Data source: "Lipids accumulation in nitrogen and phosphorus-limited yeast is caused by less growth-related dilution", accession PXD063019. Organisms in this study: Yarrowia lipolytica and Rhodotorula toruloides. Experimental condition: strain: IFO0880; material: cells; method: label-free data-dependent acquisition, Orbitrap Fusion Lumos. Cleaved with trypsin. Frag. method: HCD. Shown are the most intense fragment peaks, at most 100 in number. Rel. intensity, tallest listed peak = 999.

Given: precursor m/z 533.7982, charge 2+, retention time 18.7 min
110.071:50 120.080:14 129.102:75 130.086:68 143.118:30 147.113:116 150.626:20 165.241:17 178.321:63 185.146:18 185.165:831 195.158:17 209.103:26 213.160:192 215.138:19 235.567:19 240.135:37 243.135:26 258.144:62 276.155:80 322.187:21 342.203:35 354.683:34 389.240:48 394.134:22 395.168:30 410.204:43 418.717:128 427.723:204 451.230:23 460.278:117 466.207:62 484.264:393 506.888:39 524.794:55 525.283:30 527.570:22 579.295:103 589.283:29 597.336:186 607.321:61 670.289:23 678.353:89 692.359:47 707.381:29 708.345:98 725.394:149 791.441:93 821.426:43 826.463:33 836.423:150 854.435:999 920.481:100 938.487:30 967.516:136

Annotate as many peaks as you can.
147.113: y1; 276.155: y2; 389.240: y3; 460.278: y4; 597.336: y5; 725.394: y6; 854.435: y7; 427.723: y7 2+; 967.516: y8; 484.264: y8 2+; 213.160: b2; 342.203: b3; 607.321: b5; 678.353: b6; 791.441: b7; 920.481: b8; 129.102: y1-H2O; 130.086: y1-NH3; 258.144: y2-H2O; 707.381: y6-H2O; 354.683: y6-NH3 2+; 836.423: y7-H2O; 418.717: y7-H2O 2+; 185.165: a2; 524.794: p-H2O 2+; 525.283: p-NH3 2+; 209.103: int(HA); 215.138: int(IE-CO); 243.135: int(IE); 322.187: int(HAI); 395.168: int(EQH); 451.230: int(HAIE); 466.207: int(EQHA); 110.071: imm(H)

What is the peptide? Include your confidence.
VIEQHAIEK [confident, 99%]

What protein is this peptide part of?
Translation initiation factor eIF2B subunit delta (Rt10032_c02g0734, A0A511K8P9, Rhodotorula toruloides), residues 292 to 300 (not unique: other genes encoding it, 3).

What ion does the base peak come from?
m/z: 854.435 | Ion: y7 | Description: the last 7 residues (EQHAIEK), charge 1+

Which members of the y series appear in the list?
y1, y2, y3, y4, y5, y6, y7 and y8.

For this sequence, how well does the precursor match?
By calculation the m/z is 533.7982, which means an error of 0.0 ppm.